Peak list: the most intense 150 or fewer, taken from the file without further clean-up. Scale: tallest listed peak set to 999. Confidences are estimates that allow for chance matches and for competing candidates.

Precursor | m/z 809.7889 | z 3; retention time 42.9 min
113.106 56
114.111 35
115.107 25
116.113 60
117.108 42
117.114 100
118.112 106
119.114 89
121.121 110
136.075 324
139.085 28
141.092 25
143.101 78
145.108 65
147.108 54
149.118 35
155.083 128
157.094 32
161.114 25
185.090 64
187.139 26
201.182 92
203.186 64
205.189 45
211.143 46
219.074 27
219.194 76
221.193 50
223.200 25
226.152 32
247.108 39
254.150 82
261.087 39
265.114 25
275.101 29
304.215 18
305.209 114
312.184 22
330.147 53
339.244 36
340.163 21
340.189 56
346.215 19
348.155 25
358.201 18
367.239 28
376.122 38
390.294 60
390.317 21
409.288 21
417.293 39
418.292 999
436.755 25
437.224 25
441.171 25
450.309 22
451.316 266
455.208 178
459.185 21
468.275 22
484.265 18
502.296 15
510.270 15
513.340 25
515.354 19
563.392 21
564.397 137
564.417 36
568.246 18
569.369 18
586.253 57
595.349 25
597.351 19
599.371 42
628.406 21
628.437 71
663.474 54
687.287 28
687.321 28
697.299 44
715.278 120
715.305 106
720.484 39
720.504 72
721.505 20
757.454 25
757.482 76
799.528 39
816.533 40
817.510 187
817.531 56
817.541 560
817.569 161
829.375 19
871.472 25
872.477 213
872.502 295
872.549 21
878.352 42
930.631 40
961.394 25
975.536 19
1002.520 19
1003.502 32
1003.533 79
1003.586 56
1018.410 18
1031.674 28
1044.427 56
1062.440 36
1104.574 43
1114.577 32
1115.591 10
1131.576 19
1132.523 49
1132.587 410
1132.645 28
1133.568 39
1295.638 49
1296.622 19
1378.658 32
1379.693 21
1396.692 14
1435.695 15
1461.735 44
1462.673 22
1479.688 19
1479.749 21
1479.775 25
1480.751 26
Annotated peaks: 451.316: y1, 564.397: y2, 663.474: y3, 720.484: y4, 817.541: y5, 930.631: y6, 1031.674: y7, 418.292: b1, 515.354: b2, 628.437: b3, 757.482: b4, 872.502: b5, 1003.533: b6, 1132.587: b7, 1295.638: b8, 1396.692: b9, 1114.577: b7-H2O, 1378.658: b9-H2O, 1479.749: b10-H2O, 390.294: a1, 155.083: int PG, 211.143: int PL, 254.150: int PGV, 261.087: int ME, 340.189: int PLE, 586.253: int PLEDM, 136.075: Imm-Y, 305.209: intact tag, 113.106: tag reporter, 114.111: tag reporter, 115.107: tag reporter, 116.113: tag reporter, 117.108: tag reporter, 117.114: tag reporter, 118.112: tag reporter, 119.114: tag reporter, 121.121: tag reporter, 1480.751: b10-H2O M+1
Call: [+304.2054]-LPLEDMEYTTLPGVLK[+304.2054], 99%
Modifications: an iTRAQ 8-plex tag on the N-terminus and an iTRAQ 8-plex tag on K16 | Chemical formula: C97[13C]14H183N23[15N]2O32S | Explained intensity: 56% | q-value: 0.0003 | Taxon: Thermococcus eurythermalis

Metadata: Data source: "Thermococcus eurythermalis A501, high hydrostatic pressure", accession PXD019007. The sample was sourced from Thermococcus eurythermalis. Cells lysed in urea/thiourea/CHAPS, reduced, alkylated, acetone precipitated, trypsin digested, 8-plex iTRAQ labelled, pooled, SCX fractionated into 20 fractions; nano-LC C18 35 min gradient, TripleTOF 5600 IDA. Recorded for this sample: strain: A501; material: cells; medium: Thermococcales rich medium; genome: CP008887-CP008888. Digestion enzyme: trypsin. Spectra were acquired on TripleTOF 5600.